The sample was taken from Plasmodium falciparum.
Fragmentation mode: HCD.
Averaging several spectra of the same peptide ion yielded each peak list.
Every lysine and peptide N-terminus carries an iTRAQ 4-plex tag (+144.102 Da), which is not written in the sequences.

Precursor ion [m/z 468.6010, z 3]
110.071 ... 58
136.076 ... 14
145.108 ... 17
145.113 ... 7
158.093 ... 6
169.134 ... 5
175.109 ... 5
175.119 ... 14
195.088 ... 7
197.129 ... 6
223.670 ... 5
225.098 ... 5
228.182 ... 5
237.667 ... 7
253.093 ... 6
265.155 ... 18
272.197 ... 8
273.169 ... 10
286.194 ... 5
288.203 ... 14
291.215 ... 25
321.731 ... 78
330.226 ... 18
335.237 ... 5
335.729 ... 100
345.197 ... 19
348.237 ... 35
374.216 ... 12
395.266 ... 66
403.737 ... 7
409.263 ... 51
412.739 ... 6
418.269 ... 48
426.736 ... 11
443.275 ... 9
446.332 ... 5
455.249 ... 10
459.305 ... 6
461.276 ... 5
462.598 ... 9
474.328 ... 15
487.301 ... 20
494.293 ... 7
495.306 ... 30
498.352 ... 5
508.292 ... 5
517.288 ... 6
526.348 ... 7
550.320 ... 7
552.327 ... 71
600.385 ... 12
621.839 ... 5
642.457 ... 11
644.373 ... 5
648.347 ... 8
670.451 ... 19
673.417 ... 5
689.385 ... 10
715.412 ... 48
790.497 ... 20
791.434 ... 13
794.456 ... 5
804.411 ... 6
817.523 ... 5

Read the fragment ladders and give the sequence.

The neutral mass calculated from the precursor m/z 468.6010 and charge 3+ is 1402.781 Da.

y series from the C-terminal end, starting value H2O + H+ (19.018):
y1 291.215: +272.197 = K(+144.10)
y2 348.237: +57.022 = G
y3 495.306: +147.069 = F
y4 552.327: +57.021 = G
y5 689.385: +137.058 = H
y6 804.411: +115.026 = D
Delta (MH+ - last y): 599.38 = residues not identified by this step

Series: b; read from: N-terminus; start: a proton (1.007):
b1 273.169: +272.162 = Q with the terminal +144.10
b2 374.216: +101.047 = T
b3 487.301: +113.085 = L/I
b4 600.385: +113.084 = L/I
b5 715.412: +115.027 = D

Assigned peptide QTLIDHGFGK, theoretical mass 1402.781 Da. Telling L from I takes more than these masses.

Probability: 0.99
Labelled peaks: y(4)+ = 552.327, imm. H = 110.071, b(5)+ = 715.412, y(2)+ = 348.237, y(3)+ = 495.306, y(1)+ = 291.215, b(3)+ = 487.301, y(5)++ = 345.197, y(2)-H2O+ = 330.226, intact tag = 145.108, b(2)+ = 374.216, b(4)+ = 600.385, b(6)++ = 426.736, b(7)++ = 455.249, y(5)+ = 689.385, b(1)+ = 273.169, precursor-H2O+++ = 462.598, y(6)+ = 804.411, a(3)+ = 459.305